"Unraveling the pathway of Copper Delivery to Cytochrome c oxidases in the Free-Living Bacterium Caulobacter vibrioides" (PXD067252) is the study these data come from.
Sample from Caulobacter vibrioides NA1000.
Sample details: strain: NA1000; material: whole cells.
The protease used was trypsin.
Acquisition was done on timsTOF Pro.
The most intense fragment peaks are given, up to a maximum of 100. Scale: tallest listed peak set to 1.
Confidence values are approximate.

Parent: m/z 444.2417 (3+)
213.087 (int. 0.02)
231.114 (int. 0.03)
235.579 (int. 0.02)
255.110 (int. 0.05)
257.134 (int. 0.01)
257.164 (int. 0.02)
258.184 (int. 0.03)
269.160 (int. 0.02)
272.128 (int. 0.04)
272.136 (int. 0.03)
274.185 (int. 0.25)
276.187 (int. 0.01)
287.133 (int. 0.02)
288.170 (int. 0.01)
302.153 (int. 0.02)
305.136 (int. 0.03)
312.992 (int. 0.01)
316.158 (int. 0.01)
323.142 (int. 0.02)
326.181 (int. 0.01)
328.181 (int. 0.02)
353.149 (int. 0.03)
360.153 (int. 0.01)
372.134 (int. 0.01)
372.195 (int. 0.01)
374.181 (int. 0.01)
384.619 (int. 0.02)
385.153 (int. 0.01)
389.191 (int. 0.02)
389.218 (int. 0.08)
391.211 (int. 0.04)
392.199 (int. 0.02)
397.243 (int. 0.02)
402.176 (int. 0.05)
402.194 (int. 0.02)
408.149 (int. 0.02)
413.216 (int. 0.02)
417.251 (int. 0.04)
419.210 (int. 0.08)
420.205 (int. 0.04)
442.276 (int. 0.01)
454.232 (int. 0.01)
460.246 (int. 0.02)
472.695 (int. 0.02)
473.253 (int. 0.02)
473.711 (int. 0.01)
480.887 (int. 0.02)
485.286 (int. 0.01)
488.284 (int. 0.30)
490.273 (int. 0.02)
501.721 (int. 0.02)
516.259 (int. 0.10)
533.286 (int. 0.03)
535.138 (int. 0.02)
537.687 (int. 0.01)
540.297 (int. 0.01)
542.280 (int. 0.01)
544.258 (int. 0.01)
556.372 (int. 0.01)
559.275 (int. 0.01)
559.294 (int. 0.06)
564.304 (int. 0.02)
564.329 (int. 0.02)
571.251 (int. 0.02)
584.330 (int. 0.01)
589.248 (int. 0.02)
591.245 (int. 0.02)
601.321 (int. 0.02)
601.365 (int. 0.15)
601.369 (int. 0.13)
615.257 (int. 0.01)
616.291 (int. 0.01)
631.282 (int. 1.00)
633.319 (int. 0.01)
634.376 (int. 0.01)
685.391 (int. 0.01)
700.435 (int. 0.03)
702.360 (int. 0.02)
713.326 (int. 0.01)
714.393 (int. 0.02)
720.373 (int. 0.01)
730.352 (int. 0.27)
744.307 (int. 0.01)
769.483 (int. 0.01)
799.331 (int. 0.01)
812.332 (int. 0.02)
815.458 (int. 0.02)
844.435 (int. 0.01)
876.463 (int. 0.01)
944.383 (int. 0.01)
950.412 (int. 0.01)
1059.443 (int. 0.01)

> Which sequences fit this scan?
DRFPDVIVDVR
Confidence in the match: high, 99%
Competing matches: none

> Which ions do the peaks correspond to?
631.282 b5, 488.284 y4, 730.352 b6, 274.185 y2, 601.365 y5, 516.259 b4, 419.210 b3, 389.218 y3, 255.110 b2-NH3, 402.176 b3-NH3, 391.211 a3, 272.136 b2, 700.435 y6, 815.458 y7, 213.087 internal-PD, 413.216 b7-H2O^2, 257.164 y2-NH3, 702.360 a6, 360.153 internal-FPD, 713.326 b6-NH3, 584.330 y5-NH3

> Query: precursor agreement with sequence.
With a calculated m/z of 444.2420, the error comes to -0.6 ppm.

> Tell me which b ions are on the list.
b2, b3, b4, b5 and b6.

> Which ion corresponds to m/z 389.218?
The m/z 389.218 peak is y3, meaning the last 3 residues (DVR), charge 1+.

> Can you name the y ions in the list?
y2, y3, y4, y5, y6 and y7.